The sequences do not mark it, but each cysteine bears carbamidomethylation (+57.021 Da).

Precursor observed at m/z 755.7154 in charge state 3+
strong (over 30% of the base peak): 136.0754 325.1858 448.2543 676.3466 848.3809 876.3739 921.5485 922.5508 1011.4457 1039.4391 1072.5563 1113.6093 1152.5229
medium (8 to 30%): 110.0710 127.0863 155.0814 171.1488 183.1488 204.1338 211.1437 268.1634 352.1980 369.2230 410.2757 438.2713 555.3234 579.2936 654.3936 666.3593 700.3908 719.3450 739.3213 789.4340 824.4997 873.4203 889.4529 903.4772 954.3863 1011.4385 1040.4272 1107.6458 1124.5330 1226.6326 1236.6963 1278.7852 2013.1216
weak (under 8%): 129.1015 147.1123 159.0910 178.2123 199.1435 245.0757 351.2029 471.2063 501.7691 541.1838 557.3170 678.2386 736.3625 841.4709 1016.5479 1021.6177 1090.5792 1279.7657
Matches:
- VVCNHEHYIPLNLPMPFGK - secure
Modifications: only the fixed ones; Elemental formula: C104H157N27O26S2; Calculated monoisotopic mass: 2264.1235 Da; Precursor mass error: +0.4 ppm; Matched intensity: 59%; Cleavages seen: 14 of 18; Neutral mass: 2264.124 Da; Residues the ladder does not order: C3-E6
Annotation:
b7	876.3739
y6	676.3466
y4	448.2543
b8	1039.4391
y10	1113.6093
int PLN	325.1858
a8	1011.4457
b9	1152.5229
Imm-Y	136.0754
a7	848.3809
a2	171.1488
y8	903.4772
int IP-CO	183.1488
a9	1124.5330
b6	739.3213
Imm-H	110.0710
y7	789.4340
y5	579.2936
y2	204.1338
int IP	211.1437
int IPLN	438.2713
int PLNLPM	666.3593
y9	1016.5479
y1	147.1123
b2	199.1435
y1-H2O	129.1015
y3	351.2029
int CNHE	541.1838

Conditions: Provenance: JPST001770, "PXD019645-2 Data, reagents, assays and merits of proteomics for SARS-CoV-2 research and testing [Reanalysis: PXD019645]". Digestion enzyme: trypsin. Note that the instrument was Orbitrap Fusion Lumos.